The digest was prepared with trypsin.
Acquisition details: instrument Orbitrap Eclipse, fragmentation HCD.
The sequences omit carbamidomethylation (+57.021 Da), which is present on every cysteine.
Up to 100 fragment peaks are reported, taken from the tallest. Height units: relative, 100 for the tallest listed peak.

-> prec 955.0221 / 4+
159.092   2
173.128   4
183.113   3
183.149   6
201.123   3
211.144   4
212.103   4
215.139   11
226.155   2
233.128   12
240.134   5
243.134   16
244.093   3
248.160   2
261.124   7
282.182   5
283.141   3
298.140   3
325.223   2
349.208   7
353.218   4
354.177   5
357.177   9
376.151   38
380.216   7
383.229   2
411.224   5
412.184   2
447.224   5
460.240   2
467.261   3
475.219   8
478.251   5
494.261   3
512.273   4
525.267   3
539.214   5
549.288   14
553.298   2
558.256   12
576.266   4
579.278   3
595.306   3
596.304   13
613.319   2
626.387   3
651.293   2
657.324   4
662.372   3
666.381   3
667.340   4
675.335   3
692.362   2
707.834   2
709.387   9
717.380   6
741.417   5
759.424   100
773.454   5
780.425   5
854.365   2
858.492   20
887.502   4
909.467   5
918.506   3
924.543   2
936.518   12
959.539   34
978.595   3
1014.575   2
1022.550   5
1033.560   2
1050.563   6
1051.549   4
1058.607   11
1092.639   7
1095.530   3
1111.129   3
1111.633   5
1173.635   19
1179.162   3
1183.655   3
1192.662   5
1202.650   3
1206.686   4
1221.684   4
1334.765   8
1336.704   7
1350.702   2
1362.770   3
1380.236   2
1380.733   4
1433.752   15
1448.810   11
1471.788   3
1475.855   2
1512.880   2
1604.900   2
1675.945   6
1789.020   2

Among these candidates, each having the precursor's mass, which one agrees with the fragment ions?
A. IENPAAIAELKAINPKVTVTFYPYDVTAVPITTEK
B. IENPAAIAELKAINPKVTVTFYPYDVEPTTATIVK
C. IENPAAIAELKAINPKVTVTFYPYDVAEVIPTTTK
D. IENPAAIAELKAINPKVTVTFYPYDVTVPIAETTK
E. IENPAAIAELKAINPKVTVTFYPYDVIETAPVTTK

Chosen: D (IENPAAIAELKAINPKVTVTFYPYDVTVPIAETTK).

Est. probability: 0.99
Explained peaks:
759.42	y7
376.15	int PYD
959.54	y9
858.49	y8
1173.64	y11
243.13	b2
1433.75	y13
549.29	y5
596.30	b6
233.13	int YP-28
1448.81	b14
1058.61	y10
215.14	a2
357.18	b3
709.39	b7
1334.77	b13
475.22	int PYDV
349.21	y3
1336.70	y12
380.22	y7(2+)
261.12	int YP
717.38	y13(2+)
183.15	int PI-28
411.22	int PIAE
741.42	y7-18
478.25	y4
909.47	b9
282.18	int PIA
539.21	int YPYD
1192.66	b22(2+)
780.43	b8
1022.55	b10
240.13	int PAA
1111.63	b21(2+)+i
354.18	int NPAA
211.14	int PI
1380.73	b25(2+)+i
353.22	int PAAI
1221.68	b12
576.27	int PYDVT
512.27	int PIAET
212.10	int NP
173.13	int VT-28
283.14	int NPA
525.27	b5
201.12	int VT
675.34	int PYDVTV
1111.13	b21(2+)
1183.66	b22-18(2+)
662.37	y6
579.28	b6-17
244.09	int EN
183.11	int VT-18
626.39	int PKVTVT
1471.79	b27-17(2+)
692.36	b7-17
325.22	int PKV
248.16	y2
553.30	int PAAIAE
1380.24	b25(2+)
412.18	int TFY
613.32	int PIAETT
460.24	y4-18
226.16	int PK